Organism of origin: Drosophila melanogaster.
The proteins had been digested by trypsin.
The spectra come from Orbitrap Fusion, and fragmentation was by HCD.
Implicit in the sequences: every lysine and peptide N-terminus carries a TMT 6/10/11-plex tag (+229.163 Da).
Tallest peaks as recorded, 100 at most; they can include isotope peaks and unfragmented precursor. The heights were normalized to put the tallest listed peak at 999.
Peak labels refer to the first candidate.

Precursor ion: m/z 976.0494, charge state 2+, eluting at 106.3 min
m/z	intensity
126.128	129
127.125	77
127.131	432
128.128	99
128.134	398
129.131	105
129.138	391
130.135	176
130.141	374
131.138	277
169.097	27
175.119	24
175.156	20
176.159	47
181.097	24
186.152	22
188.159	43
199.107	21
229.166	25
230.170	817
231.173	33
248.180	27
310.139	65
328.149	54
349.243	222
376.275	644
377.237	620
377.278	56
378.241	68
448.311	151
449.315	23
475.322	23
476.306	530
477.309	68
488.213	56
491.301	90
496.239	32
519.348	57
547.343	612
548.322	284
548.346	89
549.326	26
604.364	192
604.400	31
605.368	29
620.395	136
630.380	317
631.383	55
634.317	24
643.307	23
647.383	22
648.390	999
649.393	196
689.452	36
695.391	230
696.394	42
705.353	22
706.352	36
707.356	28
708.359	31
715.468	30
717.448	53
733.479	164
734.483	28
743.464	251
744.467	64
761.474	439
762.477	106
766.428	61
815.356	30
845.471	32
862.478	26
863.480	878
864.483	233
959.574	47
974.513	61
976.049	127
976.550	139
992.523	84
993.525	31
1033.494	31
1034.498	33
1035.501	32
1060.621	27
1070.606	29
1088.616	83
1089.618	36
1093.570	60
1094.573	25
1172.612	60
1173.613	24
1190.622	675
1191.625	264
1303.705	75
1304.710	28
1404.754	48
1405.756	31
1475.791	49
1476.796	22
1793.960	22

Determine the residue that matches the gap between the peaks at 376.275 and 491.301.
The distance between the peaks is 115.026, which fits the residue mass of aspartate (D), 115.027.

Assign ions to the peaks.
376.275 -> y1, 491.301 -> y2, 548.322 -> y3, 695.391 -> y4, 766.428 -> y5, 863.480 -> y6, 992.523 -> y7, 1093.570 -> y8, 1190.622 -> y9, 1303.705 -> y10, 1404.754 -> y11, 1475.791 -> y12, 377.237 -> b1, 476.306 -> b2, 547.343 -> b3, 648.390 -> b4, 761.474 -> b5, 959.574 -> b7, 1088.616 -> b8, 845.471 -> y6-H2O, 1172.612 -> y9-H2O, 630.380 -> b4-H2O, 743.464 -> b5-H2O, 1070.606 -> b8-H2O, 349.243 -> a1, 448.311 -> a2, 519.348 -> a3, 620.395 -> a4, 733.479 -> a5, 1060.621 -> a8, 976.049 -> precursor^2, 169.097 -> int PA, 181.097 -> int PT-H2O, 199.107 -> int PT, 310.139 -> int PTE-H2O, 328.149 -> int PTE, 488.213 -> int PAFGD, 496.239 -> int PTEPA, 643.307 -> int PTEPAF, 230.170 -> intact tag, 126.128 -> reporter ion, 127.125 -> reporter ion, 127.131 -> reporter ion, 128.128 -> reporter ion, 128.134 -> reporter ion, 129.131 -> reporter ion, 129.138 -> reporter ion, 130.135 -> reporter ion, 130.141 -> reporter ion, 131.138 -> reporter ion, 231.173 -> intact tag isotope, 377.278 -> y1 isotope, 378.241 -> b1 isotope, 449.315 -> a2 isotope, 477.309 -> b2 isotope, 548.346 -> b3 isotope, 549.326 -> y3 isotope, 631.383 -> b4-H2O isotope, 649.393 -> b4 isotope, 696.394 -> y4 isotope, 734.483 -> a5 isotope, 744.467 -> b5-H2O isotope, 762.477 -> b5 isotope, 864.483 -> y6 isotope, 976.550 -> precursor^2 isotope, 993.525 -> y7 isotope, 1089.618 -> b8 isotope, 1094.573 -> y8 isotope, 1173.613 -> y9-H2O isotope, 1191.625 -> y9 isotope, 1304.710 -> y10 isotope, 1405.756 -> y11 isotope, 1476.796 -> y12 isotope

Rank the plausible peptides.
FVATLPTEPAFGDK
Match confidence: 0.99